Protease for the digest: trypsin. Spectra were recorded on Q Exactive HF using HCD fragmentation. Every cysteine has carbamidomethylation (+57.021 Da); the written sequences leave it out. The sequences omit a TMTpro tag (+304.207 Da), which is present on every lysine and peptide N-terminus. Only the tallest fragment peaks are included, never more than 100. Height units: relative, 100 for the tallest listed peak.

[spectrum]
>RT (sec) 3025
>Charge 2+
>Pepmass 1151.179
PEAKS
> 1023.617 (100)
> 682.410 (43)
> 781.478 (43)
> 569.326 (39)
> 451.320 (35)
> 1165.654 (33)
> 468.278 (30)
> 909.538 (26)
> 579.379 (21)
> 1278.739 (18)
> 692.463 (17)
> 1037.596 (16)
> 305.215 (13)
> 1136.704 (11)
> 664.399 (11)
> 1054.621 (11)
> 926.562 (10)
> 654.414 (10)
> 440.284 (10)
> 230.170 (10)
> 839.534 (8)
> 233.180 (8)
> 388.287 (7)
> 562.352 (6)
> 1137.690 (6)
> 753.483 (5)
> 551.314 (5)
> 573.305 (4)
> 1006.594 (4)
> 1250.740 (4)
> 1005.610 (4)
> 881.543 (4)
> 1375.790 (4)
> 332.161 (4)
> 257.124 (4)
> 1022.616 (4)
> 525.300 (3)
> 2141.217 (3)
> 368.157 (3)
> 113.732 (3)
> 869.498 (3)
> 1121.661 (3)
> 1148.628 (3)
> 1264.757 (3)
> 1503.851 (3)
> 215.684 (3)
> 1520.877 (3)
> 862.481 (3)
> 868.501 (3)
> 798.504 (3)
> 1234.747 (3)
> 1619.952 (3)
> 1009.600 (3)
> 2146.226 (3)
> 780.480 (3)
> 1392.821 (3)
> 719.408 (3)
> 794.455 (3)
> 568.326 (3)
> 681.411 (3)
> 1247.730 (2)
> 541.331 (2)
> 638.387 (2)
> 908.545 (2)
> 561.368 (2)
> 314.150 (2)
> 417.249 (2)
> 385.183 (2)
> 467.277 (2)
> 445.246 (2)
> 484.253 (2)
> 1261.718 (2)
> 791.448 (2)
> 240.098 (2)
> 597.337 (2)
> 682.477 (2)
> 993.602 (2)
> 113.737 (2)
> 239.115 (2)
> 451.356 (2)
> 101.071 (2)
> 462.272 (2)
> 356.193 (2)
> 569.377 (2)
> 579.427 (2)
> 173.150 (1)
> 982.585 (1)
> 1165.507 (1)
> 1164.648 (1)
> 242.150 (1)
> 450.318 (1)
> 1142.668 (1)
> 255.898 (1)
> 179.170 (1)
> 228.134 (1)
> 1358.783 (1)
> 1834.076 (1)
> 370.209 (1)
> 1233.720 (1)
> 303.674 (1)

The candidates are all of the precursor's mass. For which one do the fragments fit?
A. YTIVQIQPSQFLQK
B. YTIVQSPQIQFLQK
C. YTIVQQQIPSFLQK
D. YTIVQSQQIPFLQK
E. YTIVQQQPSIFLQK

Final answer: C, YTIVQQQIPSFLQK.

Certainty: 0.99
Fragment annotation:
  1023.62 y6+
  682.41 b3+
  781.48 b4+
  569.33 b2+
  451.32 y1+
  1165.65 b7+
  468.28 b1+
  909.54 b5+
  579.38 y2+
  1278.74 b8+
  692.46 y3+
  1037.60 b6+
  305.22 intact tag
  1136.70 y7+
  664.40 b3-H2O+
  926.56 y5+
  654.41 a3+
  440.28 a1+
  839.53 y4+
  562.35 y2-NH3+
  753.48 a4+
  551.31 b2-H2O+
  573.31 int. PSFLQ
  1006.59 y6-NH3+
  1250.74 a8+
  1005.61 y6-H2O+
  881.54 a5+
  1375.79 b9+
  332.16 int. PSF
  257.12 int. QQ
  1148.63 b7-NH3+
  1264.76 y8+
  1503.85 y10-NH3+
  1520.88 y10+
  1619.95 y11+
  1009.60 a6+
  1392.82 y9+
  1247.73 y8-NH3+
  541.33 a2+
  908.55 y5-H2O+
  561.37 y2-H2O+
  314.15 int. PSF-H2O
  385.18 int. QQQ
  445.25 int. IPSF
  484.25 int. VQQQ
  1261.72 b8-NH3+
  101.07 Q immonium
  356.19 int. VQQ
  242.15 int. QI
  1142.67 p-NH3++
  228.13 int. VQ
  1834.08 y13+
  370.21 int. QQI